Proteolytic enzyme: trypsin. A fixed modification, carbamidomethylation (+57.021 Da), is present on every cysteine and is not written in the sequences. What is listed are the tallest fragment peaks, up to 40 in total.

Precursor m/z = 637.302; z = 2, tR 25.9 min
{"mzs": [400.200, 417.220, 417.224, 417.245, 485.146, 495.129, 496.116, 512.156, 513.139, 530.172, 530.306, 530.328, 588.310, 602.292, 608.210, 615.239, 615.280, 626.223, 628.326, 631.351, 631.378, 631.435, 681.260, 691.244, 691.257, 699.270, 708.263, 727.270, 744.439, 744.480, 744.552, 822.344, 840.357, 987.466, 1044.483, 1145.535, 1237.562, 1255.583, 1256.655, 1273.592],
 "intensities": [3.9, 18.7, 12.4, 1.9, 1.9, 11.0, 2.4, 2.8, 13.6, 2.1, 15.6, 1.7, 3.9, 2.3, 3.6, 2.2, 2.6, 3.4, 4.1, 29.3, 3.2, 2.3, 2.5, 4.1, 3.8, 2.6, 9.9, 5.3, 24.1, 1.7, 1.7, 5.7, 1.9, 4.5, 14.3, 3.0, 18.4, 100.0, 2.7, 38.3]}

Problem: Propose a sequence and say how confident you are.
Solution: QTGY[Phospho]LTIGGQR
Confidence: secure
Other contenders: none close

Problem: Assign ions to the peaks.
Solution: 417.220: y4, 530.306: y5, 631.351: y6, 744.439: y7, 987.466: y8, 1044.483: y9, 1145.535: y10, 530.172: b4, 400.200: y4-NH3, 512.156: b4-H2O, 513.139: b4-NH3, 626.223: b5-NH3, 727.270: b6-NH3, 840.357: b7-NH3, 588.310: parent-H3PO4²⁺, 1273.592: parent

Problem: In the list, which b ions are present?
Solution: b4.

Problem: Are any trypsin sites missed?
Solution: Zero.

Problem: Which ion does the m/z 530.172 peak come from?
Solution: The peak at m/z 530.172 is the ion b4, which here means the first 4 residues (QTGY), charge 1+.

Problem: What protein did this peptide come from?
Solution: Dual specificity mitogen-activated protein kinase kinase 7 (MAP2K7, O14733), residues 102 to 112.